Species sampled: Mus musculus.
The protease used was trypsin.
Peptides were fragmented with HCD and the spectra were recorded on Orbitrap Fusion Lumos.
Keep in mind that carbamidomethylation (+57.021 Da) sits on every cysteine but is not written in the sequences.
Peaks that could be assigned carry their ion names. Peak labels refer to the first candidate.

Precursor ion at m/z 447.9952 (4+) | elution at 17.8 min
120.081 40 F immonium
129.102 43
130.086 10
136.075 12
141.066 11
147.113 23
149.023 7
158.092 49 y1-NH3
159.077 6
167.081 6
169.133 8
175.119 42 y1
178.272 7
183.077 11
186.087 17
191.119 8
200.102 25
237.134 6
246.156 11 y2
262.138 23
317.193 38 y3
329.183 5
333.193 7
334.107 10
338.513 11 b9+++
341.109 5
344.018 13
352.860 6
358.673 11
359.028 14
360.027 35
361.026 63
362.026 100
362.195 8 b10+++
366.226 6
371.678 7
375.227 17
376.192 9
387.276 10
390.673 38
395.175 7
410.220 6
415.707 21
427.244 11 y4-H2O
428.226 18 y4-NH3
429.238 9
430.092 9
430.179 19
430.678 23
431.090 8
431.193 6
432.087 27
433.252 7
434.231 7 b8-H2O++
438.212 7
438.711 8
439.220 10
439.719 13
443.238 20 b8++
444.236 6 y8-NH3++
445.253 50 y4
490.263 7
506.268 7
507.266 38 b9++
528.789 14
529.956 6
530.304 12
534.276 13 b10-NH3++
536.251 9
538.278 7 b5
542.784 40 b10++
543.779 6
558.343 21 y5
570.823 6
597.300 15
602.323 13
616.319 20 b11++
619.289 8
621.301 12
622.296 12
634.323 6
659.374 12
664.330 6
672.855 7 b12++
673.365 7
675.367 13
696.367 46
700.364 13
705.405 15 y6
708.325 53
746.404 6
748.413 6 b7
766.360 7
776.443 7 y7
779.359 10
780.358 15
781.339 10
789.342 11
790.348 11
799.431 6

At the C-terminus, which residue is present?
The residue is arginine (R).

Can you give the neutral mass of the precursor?
First m/z − 1.00728, then × 4: 1787.952 Da.

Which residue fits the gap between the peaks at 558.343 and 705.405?
The spacing of 147.062 matches phenylalanine (F), whose residue mass is 147.068.

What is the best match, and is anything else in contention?
GKTNHPLHQAFLQAAR
Confidence: confident, 99%
Likely interfering peptide: NASDMIDK/2 at m/z 447.20, with y1 147.113 | b2 186.087 | y2 262.138 | y3 375.227 | y4 506.268 | y6 708.325 | y7 779.359